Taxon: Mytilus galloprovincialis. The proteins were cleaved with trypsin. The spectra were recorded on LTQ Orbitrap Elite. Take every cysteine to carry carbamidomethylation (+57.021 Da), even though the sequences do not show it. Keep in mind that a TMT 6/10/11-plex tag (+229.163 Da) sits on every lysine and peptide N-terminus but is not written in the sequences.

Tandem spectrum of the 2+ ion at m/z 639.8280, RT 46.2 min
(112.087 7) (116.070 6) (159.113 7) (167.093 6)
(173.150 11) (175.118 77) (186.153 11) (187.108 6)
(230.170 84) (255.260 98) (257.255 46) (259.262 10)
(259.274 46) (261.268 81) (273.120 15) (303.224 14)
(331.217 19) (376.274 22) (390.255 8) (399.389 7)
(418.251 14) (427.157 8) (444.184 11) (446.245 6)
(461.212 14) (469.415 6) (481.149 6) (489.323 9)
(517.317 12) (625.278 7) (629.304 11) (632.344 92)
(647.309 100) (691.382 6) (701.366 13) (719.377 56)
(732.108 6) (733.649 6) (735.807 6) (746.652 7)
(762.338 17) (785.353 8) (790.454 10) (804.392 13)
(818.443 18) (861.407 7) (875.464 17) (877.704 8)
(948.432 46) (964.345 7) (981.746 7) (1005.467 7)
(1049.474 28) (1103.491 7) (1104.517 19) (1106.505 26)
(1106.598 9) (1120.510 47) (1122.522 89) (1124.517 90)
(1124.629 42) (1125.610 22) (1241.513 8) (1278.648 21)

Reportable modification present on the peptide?
No reportable modification.

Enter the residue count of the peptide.
A total of 10 residues.

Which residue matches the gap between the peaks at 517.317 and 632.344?
Peak-to-peak difference 115.027; matches aspartate (D), residue mass 115.027.

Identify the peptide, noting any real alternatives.
TSVDSVGNDR
Probability: 99%

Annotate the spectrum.
647.309,y6
632.344,b4
230.170,intact tag
175.118,y1
719.377,b5
948.432,y9
1278.648,precursor
331.217,b1
818.443,b6
875.464,b7
762.338,y7
273.120,y2-NH3
418.251,b2
461.212,y4
303.224,a1
701.366,b5-H2O
517.317,b3
444.184,y4-NH3
629.304,y6-H2O
790.454,a6
489.323,a3
390.255,a2
112.087,immonium R-NH3
861.407,y8
691.382,a5

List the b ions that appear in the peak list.
b1, b2, b3, b4, b5, b6 and b7.